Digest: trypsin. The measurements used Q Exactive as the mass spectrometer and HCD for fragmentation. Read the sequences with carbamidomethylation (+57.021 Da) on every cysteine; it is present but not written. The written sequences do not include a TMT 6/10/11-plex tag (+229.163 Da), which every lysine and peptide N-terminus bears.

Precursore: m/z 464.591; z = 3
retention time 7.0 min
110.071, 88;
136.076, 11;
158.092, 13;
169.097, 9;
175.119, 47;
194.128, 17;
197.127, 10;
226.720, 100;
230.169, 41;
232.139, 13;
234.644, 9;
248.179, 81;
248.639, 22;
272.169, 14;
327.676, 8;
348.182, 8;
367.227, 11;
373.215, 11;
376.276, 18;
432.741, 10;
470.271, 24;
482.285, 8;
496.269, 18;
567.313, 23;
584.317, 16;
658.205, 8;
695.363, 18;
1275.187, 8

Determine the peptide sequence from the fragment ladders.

Precursor record: m/z 464.591 | charge 3+ | neutral mass 1390.751 Da.

Stepping through the y ions from the C-terminus, beginning from water plus a proton (19.018):
y1 175.119: +156.101 = R
y3 373.215: +198.096 = tentatively P + T, order unknown
y4 470.271: +97.056 = P
y5 584.317: +114.046 = N
Last y -> MH+ (whole peptide): 807.44 = a stretch that the mass alone does not identify

b ladder, starting at 1.007 for a proton, read from the N-terminus:
b1 367.227: +366.220 = H with the terminal +229.16
b2 496.269: +129.042 = E
b3 567.313: +71.044 = A
b4 695.363: +128.050 = Q

b 695.363 plus y 584.317 differs from the neutral mass plus two protons by 113.09 = L/I

That gives HEAQLNP{198.096}R; these steps do not settle the rest. Any L could be I.

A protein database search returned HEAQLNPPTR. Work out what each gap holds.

PT weighs 198.100, for the gap of 198.096.
Its calculated mass is 1390.752 Da, and the precursor gives 1390.751.

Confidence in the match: almost certain, 99%
Explained peaks: 175.119 [y1]; 373.215 [y3]; 470.271 [y4]; 584.317 [y5]; 367.227 [b1]; 496.269 [b2]; 248.639 [b2(2+)]; 567.313 [b3]; 695.363 [b4]; 348.182 [b4(2+)]; 158.092 [y1-NH3]; 110.071 [H immonium]; 230.169 [cleaved tag]